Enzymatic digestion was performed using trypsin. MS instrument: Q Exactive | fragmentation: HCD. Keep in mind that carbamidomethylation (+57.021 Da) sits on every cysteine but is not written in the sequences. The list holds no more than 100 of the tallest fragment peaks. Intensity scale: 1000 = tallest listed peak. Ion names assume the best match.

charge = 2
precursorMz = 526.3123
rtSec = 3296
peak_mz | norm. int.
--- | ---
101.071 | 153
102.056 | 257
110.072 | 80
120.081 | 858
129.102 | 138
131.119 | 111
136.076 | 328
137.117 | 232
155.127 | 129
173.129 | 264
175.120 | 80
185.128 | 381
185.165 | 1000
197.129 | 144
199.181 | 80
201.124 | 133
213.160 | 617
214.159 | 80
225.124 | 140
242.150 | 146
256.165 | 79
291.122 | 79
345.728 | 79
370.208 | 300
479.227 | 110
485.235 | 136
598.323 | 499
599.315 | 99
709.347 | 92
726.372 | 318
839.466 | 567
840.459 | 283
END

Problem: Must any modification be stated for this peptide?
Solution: Yes. Modification(s): a heavy SILAC label on R9.

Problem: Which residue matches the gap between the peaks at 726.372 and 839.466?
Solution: Spacing 113.094 -> leucine or isoleucine (L/I), residue mass 113.084.

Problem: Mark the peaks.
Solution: 185.128: y1, 256.165: y2, 370.208: y3, 485.235: y4, 598.323: y5, 726.372: y6, 839.466: y7, 213.160: b2, 709.347: y6-NH3, 185.165: a2, 242.150: int(LQ), 101.071: imm(Q)

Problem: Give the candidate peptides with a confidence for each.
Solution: IVLQIDNAR[Label:13C(6)15N(4)], probability 99%